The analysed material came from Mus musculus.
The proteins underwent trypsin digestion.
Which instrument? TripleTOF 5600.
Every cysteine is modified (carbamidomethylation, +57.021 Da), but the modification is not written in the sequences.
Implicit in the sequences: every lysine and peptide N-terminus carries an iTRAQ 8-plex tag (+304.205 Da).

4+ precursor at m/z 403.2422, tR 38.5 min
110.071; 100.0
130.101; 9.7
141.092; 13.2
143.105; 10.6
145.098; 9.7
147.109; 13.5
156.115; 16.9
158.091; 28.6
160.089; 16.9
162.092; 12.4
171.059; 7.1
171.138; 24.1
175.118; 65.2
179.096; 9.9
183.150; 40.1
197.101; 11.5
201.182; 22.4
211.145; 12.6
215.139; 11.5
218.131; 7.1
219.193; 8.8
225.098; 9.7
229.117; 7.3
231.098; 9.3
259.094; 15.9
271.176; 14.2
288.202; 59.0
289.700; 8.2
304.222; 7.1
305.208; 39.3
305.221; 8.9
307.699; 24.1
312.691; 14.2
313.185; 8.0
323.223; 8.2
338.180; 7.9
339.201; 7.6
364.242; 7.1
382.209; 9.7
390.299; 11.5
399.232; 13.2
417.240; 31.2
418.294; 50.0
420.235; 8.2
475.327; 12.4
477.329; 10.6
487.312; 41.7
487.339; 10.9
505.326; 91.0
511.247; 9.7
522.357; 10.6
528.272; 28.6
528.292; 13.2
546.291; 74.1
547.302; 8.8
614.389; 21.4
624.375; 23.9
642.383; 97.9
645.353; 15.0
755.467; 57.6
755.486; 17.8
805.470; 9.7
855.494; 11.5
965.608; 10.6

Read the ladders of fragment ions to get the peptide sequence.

For precursor m/z 403.2422 and charge 4+: neutral mass 1608.940 Da.

Series: y; read from: C-terminus; start: water plus a proton (19.018):
y1 175.118: +156.100 = R
y2 288.202: +113.084 = L/I
y3 417.240: +129.038 = E
y4 546.291: +129.051 = E
y5 645.353: +99.062 = V
y7 855.494: +210.141 = maybe L/I + P; order not shown
The whole peptide (MH+) lies 754.45 above the last y ion, matching an unresolved gap

b ladder, read from the N-terminal end, beginning with a proton (1.007):
b1 418.294: +417.287 = L/I with the terminal +304.21
b2 505.326: +87.032 = S
b3 642.383: +137.057 = H
b4 755.467: +113.084 = L/I
b6 965.608: +210.141 = maybe L/I + P; order not shown

Together the steps give LSHL(210.141 Da)VEELR, with each open stretch written as its mass. L = Leu or Ile.

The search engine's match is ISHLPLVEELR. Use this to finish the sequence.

PL accounts for the 210.141 gap (calc. 210.137).
The whole peptide comes to 1608.951 Da, against 1608.940 measured.

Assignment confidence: 99%
Fragment matches: 175.118: y1; 288.202: y2; 417.240: y3; 546.291: y4; 645.353: y5; 855.494: y7; 418.294: b1; 505.326: b2; 642.383: b3; 755.467: b4; 965.608: b6; 158.091: y1-NH3; 271.176: y2-NH3; 399.232: y3-H2O; 528.272: y4-H2O; 487.312: b2-H2O; 624.375: b3-H2O; 312.691: b3-H2O 2+; 390.299: a1; 477.329: a2; 614.389: a3; 183.150: int. LP-CO; 197.101: int. SH-CO; 211.145: int. LP; 225.098: int. SH; 229.117: int. VE; 231.098: int. EE-CO; 259.094: int. EE; 338.180: int. SHL; 110.071: imm. H